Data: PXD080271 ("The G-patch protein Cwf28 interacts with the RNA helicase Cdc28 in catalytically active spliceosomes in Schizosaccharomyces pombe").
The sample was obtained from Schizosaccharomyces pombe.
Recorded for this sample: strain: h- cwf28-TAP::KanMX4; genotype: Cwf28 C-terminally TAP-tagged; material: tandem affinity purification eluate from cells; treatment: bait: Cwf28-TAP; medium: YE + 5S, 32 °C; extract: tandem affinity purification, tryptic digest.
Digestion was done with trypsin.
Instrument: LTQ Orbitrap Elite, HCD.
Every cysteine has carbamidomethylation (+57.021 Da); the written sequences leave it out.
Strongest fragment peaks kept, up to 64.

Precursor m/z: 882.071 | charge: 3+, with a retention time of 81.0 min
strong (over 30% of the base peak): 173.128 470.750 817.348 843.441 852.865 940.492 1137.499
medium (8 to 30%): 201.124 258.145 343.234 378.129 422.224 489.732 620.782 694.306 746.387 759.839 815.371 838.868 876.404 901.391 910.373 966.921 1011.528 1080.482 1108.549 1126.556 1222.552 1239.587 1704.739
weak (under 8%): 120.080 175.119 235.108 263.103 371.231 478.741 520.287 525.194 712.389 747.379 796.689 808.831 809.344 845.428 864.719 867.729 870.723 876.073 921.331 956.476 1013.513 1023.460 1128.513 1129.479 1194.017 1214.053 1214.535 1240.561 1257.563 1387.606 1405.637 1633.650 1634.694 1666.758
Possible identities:
1. SLGINNLLDFDFMDAPPPETLMR with a calcium ion in place of two protons (+37.947 Da); the site is not settled (90%)
Species: Schizosaccharomyces pombe
Ions assigned:
120.080  Imm-F
173.128  a2
175.119  y1
201.124  b2
235.108  internal-DF-28
258.145  b3
263.103  internal-DF
343.234  a4
371.231  b4
422.224  y7^2
470.750  y8^2
520.287  y4
620.782  y11-17^2
712.389  b7
746.387  y6
815.371  y21^3
843.441  y7
852.865  y14^2
876.073  parent-18^3
876.404  parent-17^3
910.373  y15^2
940.492  b9
966.921  y16^2
1011.528  y9
1023.460  y17^2
1080.482  y18^2
1108.549  y10-18
1126.556  y10
1128.513  y19-18^2
1137.499  y19^2
1194.017  y20^2
1214.053  y21-17^2
1222.552  y21^2
1239.587  y11-18
1240.561  b11
1387.606  b12
1704.739  b15